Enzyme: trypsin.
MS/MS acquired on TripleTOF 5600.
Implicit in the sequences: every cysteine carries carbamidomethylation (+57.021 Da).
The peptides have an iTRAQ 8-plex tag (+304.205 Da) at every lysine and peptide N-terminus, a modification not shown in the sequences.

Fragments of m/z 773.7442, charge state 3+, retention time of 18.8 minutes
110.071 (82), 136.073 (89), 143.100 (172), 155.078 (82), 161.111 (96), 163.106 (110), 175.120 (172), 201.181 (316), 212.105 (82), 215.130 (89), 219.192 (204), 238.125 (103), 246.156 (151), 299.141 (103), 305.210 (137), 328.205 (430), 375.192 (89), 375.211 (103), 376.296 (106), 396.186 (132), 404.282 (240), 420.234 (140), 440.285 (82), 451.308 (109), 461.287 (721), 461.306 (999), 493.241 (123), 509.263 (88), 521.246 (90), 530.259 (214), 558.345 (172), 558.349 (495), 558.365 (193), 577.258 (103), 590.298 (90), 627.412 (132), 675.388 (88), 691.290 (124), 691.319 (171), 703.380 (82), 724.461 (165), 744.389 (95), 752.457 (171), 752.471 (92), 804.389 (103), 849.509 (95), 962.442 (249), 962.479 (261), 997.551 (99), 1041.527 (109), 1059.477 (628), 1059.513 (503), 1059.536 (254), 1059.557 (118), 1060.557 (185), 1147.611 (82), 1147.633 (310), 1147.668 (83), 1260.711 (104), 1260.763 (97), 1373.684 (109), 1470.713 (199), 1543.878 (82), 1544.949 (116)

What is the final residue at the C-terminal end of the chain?
Arginine, i.e. R.

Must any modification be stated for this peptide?
No modifications to list.

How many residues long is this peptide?
Its length is 21 residues.

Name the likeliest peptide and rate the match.
* VGPPPPPSGGLPGTLNSDEAR (0.99)

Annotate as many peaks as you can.
175.120 → y1+
246.156 → y2+
305.210 → tag ion
375.192 → y3+
396.186 → internal PPSGG
404.282 → b1+
461.306 → b2+
493.241 → internal PPPSGG
521.246 → y10-H2O++
530.259 → y10++
558.349 → b3+
577.258 → y5+
691.290 → y6+
724.461 → a5+
752.457 → b5+
804.389 → y7+
849.509 → b6+
962.442 → y9+
1059.513 → y10+
1147.633 → b10+
1260.711 → b11+
1373.684 → y14+
1470.713 → y15+

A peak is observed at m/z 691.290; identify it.
m/z 691.290 is due to y6+, that is, the last 6 residues (NSDEAR), charge 1+.

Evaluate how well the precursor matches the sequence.
Since the calculated m/z is 773.7464, the error works out to -2.8 ppm.